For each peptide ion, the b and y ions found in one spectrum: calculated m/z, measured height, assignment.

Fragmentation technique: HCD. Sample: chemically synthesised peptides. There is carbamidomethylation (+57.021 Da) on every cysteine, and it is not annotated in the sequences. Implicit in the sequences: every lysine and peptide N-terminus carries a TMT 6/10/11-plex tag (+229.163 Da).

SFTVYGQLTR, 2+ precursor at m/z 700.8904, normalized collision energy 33
175.119, 100 [y1]
276.167, 15 [y2]
317.202, 72 [b1]
389.251, 9 [y3]
464.271, 32 [b2]
517.309, 5 [y4]
565.318, 47 [b3]
574.331, 20 [y5]
664.387, 94 [b4]
737.394, 35 [y6]
827.450, 33 [b5]
836.462, 19 [y7]
884.472, 20 [b6]
937.510, 27 [y8]
1012.530, 40 [b7]
1084.579, 27 [y9]
1125.614, 11 [b8]
1226.662, 12 [b9]

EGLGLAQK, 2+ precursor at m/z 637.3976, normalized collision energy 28
359.213, 100 [b1]
376.276, 71 [y1]
416.234, 28 [b2]
504.334, 47 [y2]
529.318, 81 [b3]
575.371, 76 [y3]
586.340, 37 [b4]
688.456, 24 [y4]
699.424, 53 [b5]
745.477, 67 [y5]
770.461, 33 [b6]
898.520, 25 [b7]
915.582, 53 [y7]

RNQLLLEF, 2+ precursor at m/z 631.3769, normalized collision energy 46
166.086, 55 [y1]
371.232, 100 [b4^2+]
386.271, 21 [b1]
427.774, 62 [b5^2+]
484.316, 16 [b6^2+]
500.314, 72 [b2]
548.837, 3 [b7^2+]
628.373, 74 [b3]
741.457, 81 [b4]
854.541, 38 [b5]
967.625, 5 [b6]

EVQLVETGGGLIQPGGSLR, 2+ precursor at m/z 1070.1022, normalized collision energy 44
175.119, 26 [y1]
288.203, 4 [y2]
359.213, 100 [b1]
375.235, 3 [y3]
432.257, 3 [y4]
458.281, 50 [b2]
489.278, 3 [y5]
556.315, 1 [y12^2+]
586.331, 100 [y6]
699.424, 35 [b4]
714.389, 4 [y7]
798.492, 14 [b5]
827.473, 3 [y8]
927.535, 9 [b6]
940.557, 1 [y9]
997.579, 2 [y10]
1028.583, 3 [b7]
1054.600, 3 [y11]
1085.604, 2 [b8]
1111.622, 8 [y12]
1142.625, 2 [b9]
1199.647, 6 [b10]
1212.670, 9 [y13]
1312.731, 1 [b11]
1341.712, 6 [y14]
1440.781, 6 [y15]
1553.865, 3 [y16]